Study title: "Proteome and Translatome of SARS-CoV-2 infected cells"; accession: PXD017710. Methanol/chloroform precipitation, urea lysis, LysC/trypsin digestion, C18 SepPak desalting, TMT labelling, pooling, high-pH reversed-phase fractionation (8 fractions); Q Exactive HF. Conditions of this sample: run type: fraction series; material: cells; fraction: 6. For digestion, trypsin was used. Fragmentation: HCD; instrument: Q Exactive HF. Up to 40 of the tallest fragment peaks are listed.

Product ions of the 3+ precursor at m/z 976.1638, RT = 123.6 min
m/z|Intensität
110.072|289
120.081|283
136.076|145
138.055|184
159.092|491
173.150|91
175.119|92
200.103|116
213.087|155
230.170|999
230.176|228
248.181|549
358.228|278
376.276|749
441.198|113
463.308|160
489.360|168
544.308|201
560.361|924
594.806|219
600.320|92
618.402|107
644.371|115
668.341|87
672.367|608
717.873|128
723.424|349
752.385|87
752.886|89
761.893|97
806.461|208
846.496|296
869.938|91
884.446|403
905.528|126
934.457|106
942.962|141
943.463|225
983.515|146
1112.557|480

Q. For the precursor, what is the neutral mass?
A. 2925.470 Da, the result of (m/z minus 1.00728) times 3.

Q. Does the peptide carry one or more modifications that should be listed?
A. Yes, it has a TMT 6/10/11-plex tag on the N-terminus, oxidation on M17 and a TMT 6/10/11-plex tag on K21.

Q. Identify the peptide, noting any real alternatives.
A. (tmt)-QWQPDVEWAQQFGGAVM(ox)YPSK(tmt)
Est. probability: 99%

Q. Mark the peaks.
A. 376.276 [y1]; 463.308 [y2]; 560.361 [y3]; 723.424 [y4]; 358.228 [b1]; 544.308 [b2]; 672.367 [b3]; 884.446 [b5]; 983.515 [b6]; 1112.557 [b7]; 806.461 [y5-CH4SO]; 905.528 [y6-CH4SO]; 644.371 [a3]; 200.103 [internal-AQ]; 213.087 [internal-PD]; 441.198 [internal-PDVE]; 120.081 [imm F]; 136.076 [imm Y]; 159.092 [imm W]; 230.170 [tag ion]

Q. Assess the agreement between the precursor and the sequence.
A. Taking 976.1581 as the calculated m/z, the error equals +5.8 ppm.

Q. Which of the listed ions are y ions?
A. y1, y2, y3 and y4.

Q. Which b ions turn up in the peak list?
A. b1, b2, b3, b5, b6 and b7.